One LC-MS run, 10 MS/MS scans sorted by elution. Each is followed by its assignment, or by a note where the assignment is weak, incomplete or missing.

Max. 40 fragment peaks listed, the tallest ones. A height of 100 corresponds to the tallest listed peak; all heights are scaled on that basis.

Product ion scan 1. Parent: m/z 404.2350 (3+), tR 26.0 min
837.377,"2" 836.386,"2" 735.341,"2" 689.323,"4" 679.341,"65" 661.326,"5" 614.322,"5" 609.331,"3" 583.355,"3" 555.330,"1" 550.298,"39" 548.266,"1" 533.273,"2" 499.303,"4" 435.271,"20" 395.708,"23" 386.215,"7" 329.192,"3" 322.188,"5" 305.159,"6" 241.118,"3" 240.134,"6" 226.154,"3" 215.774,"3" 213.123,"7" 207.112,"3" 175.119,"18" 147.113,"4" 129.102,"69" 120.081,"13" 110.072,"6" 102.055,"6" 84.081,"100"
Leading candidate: TRQLESVHLK
Confidence: 90%
Error: +0.2 ppm; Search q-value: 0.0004; Protein: Suppressor of fused homolog (Sufu, Q9Z0P7); Protein's organism: Mus musculus
Assigned peaks: K-17 immonium (84.081), E immonium (102.055), H immonium (110.072), y1-18 (129.102), y1 (147.113), b3 (386.215), b4 (499.303), y9^2+ (555.330), y5 (583.355)

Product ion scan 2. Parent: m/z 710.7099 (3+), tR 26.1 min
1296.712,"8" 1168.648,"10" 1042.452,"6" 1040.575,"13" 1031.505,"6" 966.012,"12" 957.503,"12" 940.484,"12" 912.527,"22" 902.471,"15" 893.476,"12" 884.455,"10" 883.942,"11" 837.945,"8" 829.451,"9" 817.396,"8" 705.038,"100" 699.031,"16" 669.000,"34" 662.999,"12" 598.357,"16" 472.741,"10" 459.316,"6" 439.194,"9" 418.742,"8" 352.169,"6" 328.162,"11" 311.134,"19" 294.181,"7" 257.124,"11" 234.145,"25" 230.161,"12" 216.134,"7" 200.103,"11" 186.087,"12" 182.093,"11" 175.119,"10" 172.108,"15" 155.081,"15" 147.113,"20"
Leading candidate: QAQQQHLQQQGTRPPGLSK
Confidence: 99%
Error: -0.5 ppm; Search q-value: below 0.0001; Protein: MAX gene-associated protein (Mga, A2AWL7); Protein's organism: Mus musculus
Assigned peaks: y1 (147.113), internal-PG (155.081), a2 (172.108), b2-18 (182.093), internal-QG (186.087), b2 (200.103), y2-18 (216.134), y2 (234.145), internal-QQ (257.124), b3-17 (311.134), b3 (328.162), b6-18^2+ (352.169), b4-17 (439.194), b8-18^2+ (472.741), y6 (598.357), precursor-17^3+ (705.038), b7-17 (817.396), y15-17^2+ (829.451), b16-17^2+ (883.942), y16-17^2+ (893.476), y9 (912.527), b17-17^2+ (940.484), y17-17^2+ (957.503), y17^2+ (966.012), y10 (1040.575), y11 (1168.648), y12 (1296.712)

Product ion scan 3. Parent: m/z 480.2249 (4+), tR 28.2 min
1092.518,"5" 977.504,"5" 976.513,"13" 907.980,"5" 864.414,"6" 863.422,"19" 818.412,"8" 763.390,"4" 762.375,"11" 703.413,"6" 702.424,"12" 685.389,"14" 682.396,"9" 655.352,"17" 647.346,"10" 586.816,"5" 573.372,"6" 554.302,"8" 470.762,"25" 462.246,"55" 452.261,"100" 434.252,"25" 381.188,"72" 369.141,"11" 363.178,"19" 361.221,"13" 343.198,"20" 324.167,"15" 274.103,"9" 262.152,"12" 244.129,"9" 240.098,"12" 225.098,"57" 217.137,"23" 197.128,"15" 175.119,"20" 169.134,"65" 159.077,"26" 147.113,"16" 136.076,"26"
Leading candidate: SAGEDNDGPVLTDEQKSR
Confidence: 90%
Error: -0.4 ppm; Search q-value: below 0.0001; Protein: ADP-ribosylation factor-like protein 6-interacting protein 4 (Arl6ip4, Q9JM93); Protein's organism: Mus musculus
Assigned peaks: b2 (159.077), y1 (175.119), y2 (262.152), y10^2+ (586.816), y5 (647.346), y6 (762.375), y7 (863.422), y8 (976.513)

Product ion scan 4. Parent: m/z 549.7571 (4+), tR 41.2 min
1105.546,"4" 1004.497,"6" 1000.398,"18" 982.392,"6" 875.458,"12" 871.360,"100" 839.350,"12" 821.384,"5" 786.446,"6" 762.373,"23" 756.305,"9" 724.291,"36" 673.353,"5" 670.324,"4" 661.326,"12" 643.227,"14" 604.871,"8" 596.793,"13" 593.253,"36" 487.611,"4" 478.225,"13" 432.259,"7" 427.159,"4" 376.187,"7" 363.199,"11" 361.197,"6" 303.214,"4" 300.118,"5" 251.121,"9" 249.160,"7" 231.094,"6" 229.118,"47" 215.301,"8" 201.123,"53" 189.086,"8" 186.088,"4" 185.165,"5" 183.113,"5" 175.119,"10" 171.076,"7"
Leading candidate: SESHSDLTFSTELTNDERK
Confidence: 99%
Error: +0.7 ppm; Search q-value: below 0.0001; Protein: NF-kappa-B-repressing factor (Nkrf, Q8BY02); Protein's organism: Mus musculus
Assigned peaks: a2 (189.086), y2 (303.214), internal-SHSD (427.159), y3 (432.259), y10^2+ (596.793), b6 (643.227), y5 (661.326), y11^2+ (670.324), b7 (756.305), y6 (762.373), b8-18 (839.350), y7 (875.458), y8 (1004.497), y9 (1105.546)
Another precursor seems to contribute: VEFMDDTSR (2+, m/z 550.24): y1 (175.119), b2 (229.118), y3 (363.199), b3 (376.187), y4 (478.225), y5 (593.253), y6 (724.291), y7 (871.360), y8 (1000.398)

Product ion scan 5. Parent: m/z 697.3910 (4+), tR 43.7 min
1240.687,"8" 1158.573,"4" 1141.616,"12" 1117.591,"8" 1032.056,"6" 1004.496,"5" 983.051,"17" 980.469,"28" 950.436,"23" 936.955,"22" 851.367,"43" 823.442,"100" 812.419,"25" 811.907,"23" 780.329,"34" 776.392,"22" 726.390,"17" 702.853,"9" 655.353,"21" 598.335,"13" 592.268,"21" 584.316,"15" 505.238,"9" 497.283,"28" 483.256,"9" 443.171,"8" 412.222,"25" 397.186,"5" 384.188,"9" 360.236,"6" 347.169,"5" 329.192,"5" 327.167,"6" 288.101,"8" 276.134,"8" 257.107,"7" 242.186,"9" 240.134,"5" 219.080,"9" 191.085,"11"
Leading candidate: KLPGSAAVVGVTRKPMSANVPAASPAPGR
Confidence: 90%
Error: -1.3 ppm; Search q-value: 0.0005; Protein: Death-inducer obliterator 1 (Dido1, Q8C9B9); Protein's organism: Mus musculus
Assigned peaks: internal-PAA (240.134), b2 (242.186), internal-PAAS (327.167), y3 (329.192), internal-PGSAA (384.188), y9^2+ (412.222), internal-PGSAAV (483.256), y5 (497.283), y6 (584.316), y7 (655.353), y15-18^2+ (702.853), y8 (726.390), y9 (823.442), y21^2+ (1032.056)

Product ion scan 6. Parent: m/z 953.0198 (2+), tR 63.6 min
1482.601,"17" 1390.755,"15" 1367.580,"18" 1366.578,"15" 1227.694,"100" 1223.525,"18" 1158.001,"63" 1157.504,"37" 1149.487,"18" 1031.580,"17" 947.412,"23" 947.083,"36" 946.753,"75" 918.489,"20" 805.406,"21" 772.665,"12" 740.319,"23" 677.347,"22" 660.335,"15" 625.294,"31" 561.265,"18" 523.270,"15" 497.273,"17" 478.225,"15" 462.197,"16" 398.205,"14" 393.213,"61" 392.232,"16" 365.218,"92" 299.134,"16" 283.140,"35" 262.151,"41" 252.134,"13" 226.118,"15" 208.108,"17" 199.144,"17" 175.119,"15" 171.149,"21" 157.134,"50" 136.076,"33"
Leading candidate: VVSAGTYPVLIQGETSVGK
Confidence: 90%
Error: -0.2 ppm; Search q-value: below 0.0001; Protein: Midasin (Mdn1, A2ANY6); Protein's organism: Mus musculus
Assigned peaks: Y immonium (136.076), a2 (171.149), b2 (199.144), b6-18 (497.273), b7-18 (660.335), y7 (677.347), y8 (805.406), y9 (918.489), y10 (1031.580), y12 (1227.694), y13 (1390.755)

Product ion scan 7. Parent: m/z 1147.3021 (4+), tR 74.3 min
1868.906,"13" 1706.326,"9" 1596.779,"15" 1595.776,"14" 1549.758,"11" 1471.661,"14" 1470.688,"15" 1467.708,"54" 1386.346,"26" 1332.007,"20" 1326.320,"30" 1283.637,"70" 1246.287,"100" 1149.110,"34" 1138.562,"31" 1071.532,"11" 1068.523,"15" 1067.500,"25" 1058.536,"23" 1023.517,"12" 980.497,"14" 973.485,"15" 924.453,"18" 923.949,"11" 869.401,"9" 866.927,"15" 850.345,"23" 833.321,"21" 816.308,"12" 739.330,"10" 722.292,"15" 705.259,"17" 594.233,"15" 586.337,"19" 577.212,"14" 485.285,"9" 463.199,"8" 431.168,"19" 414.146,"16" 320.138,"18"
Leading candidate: MNGQYQQPLDSLNNDNKYSLFAVVNHQGTLESGHYTSFIR
Confidence: 90%
Error: +1.6 ppm; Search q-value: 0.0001; Protein: Ubiquitin carboxyl-terminal hydrolase 22 (Usp22, Q5DU02); Protein's organism: Mus musculus
Assigned peaks: b4-17 (414.146), b4 (431.168), b5-17 (577.212), b5 (594.233), b6-17 (705.259), b6 (722.292), b7-17 (833.321), b7 (850.345), y15^2+ (866.927), y16^2+ (923.949), y16^2+ M+1 (924.453), y17^2+ (973.485), y8 (980.497), y19^2+ (1058.536), y33^3+ (1246.287), y13 (1467.708), b13-18 (1471.661), y14 (1595.776), y14 M+1 (1596.779), y30^2+ (1706.326), y33^2+ (1868.906)

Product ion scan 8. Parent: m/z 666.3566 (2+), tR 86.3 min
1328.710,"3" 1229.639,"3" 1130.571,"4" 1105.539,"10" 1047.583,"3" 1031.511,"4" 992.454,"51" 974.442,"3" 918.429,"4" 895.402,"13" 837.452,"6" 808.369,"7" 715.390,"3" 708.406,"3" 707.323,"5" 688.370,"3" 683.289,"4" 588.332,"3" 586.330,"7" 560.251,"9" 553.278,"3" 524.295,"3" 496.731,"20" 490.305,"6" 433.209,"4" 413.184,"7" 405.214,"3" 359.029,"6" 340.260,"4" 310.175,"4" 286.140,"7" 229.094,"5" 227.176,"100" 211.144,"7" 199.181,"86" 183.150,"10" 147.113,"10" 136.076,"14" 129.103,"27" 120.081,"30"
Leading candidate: LLLPSTFFCYK
Confidence: 99%
Error: -0.7 ppm; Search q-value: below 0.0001; Protein: E3 SUMO-protein ligase RanBP2 (Ranbp2, Q9ERU9); Protein's organism: Mus musculus
Assigned peaks: F immonium (120.081), y1-18 (129.103), Y immonium (136.076), y1 (147.113), internal-LP-28 (183.150), a2 (199.181), internal-LP (211.144), b2 (227.176), internal-PST (286.140), y2 (310.175), b3 (340.260), y3 (413.184), internal-PSTF (433.209), y8^2+ (496.731), y9^2+ (553.278), y4 (560.251), internal-PSTFFC (683.289), y5 (707.323), y6 (808.369), y7 (895.402), y8-18 (974.442), y8 (992.454), y9 (1105.539)

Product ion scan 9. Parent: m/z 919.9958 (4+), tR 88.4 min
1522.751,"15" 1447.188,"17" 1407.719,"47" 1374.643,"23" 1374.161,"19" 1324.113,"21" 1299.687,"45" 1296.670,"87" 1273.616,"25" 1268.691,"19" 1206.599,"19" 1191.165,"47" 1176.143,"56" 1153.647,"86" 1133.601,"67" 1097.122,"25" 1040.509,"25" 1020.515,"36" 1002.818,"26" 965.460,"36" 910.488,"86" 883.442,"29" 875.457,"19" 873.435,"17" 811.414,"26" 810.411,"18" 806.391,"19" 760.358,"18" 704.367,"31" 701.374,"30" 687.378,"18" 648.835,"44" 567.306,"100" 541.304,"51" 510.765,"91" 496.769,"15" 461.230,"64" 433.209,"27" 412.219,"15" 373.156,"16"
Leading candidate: TLSHRNPDVLYPSLNIGSFDLAIPEKIDDLVPK
Confidence: 60%
Assigned peaks: internal-PSLN (412.219), b8^2+ (461.230), b9^2+ (510.765), b10^2+ (567.306), b11^2+ (648.835), b9 (1020.515), b10 (1133.601), y10 (1153.647), b11 (1296.670)

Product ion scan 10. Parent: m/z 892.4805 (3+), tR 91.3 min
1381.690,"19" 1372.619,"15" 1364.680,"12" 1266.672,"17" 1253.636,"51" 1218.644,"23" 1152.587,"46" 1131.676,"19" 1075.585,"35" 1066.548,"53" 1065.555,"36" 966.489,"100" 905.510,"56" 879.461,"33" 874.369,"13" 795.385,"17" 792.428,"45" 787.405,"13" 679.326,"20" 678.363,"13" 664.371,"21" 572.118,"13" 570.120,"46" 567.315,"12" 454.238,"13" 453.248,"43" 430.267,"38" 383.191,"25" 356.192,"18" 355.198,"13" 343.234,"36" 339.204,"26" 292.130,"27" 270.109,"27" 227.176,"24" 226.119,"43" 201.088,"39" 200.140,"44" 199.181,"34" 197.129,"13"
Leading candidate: ILPQINPELLYQTSVSSQSFSPVK
Confidence: 99%
Error: -0.8 ppm; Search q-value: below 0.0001; Protein: MORC family CW-type zinc finger protein 3 (Morc3, F7BJB9); Protein's organism: Mus musculus
Assigned peaks: internal-PV (197.129), a2 (199.181), internal-PQ (226.119), b2 (227.176), internal-YQ (292.130), internal-LPQ (339.204), y3 (343.234), internal-QIN (356.192), y4 (430.267), internal-PQIN (453.248), y6 (664.371), y7 (792.428), y8 (879.461), b8 (905.510), y9 (966.489), y10 (1065.555), b10 (1131.676), y11 (1152.587), y12 (1253.636), y13-17 (1364.680), y13 (1381.690)

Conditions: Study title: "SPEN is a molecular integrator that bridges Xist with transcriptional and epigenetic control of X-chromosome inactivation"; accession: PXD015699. The sample was prepared from Mus musculus. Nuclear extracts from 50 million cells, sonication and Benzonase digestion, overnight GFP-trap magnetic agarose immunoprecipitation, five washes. Recorded for this sample: material: nuclear extract; extract: GFP-trap immunoprecipitate. The digestion used trypsin. Acquisition details: instrument Q Exactive HF-X, fragmentation HCD.